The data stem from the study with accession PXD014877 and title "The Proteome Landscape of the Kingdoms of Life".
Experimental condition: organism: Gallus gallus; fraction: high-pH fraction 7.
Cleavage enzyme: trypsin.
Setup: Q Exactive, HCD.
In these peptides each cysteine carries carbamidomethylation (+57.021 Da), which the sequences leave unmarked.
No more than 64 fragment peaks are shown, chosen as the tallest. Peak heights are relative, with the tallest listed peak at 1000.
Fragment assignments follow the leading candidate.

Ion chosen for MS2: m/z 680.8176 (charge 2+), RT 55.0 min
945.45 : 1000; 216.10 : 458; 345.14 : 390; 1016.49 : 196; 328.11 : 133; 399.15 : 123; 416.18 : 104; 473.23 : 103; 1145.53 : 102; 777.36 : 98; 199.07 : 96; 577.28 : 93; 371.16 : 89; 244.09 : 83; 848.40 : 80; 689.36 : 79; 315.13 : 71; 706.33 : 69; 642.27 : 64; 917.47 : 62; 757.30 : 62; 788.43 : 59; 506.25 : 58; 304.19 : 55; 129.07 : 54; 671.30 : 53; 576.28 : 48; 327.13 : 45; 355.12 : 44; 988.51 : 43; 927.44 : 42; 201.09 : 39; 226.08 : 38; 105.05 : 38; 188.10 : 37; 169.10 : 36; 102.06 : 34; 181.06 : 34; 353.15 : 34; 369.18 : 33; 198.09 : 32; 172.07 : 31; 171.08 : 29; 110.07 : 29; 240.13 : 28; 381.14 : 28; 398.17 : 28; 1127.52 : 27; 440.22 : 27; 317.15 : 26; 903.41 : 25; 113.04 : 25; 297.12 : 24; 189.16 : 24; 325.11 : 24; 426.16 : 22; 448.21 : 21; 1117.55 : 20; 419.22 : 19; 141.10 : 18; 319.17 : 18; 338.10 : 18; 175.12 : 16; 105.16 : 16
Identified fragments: 175.12 -> y1 +R | 319.17 -> y3 +GS | 448.21 -> y4 +E | 576.28 -> y5 +Q | 689.36 -> y6 +I | 788.43 -> y7 +V | 917.47 -> y8 +E | 988.51 -> y9 +A | 1117.55 -> y10 +E | 244.09 -> b2 +EN | 226.08 -> b2-H2O | 355.12 -> b3-H2O | 426.16 -> b4-H2O | 102.06 -> a1 | 216.10 -> a2 | 345.14 -> a3 | 297.12 -> internal-NEA-H2O | 315.13 -> internal-NEA
Peptide call: ENEAEVIQEGSR
Certainty: 0.99
Modified residues: none
Molecular formula: C54H89N17O24
Bond coverage: 9 of 11
Source protein: Protein inturned (INTU, A0A8V0XU99)
Location: 85-96
Precursor neutral mass: 1359.621 Da
Residues the ladder does not order: E1-N2, G10-S11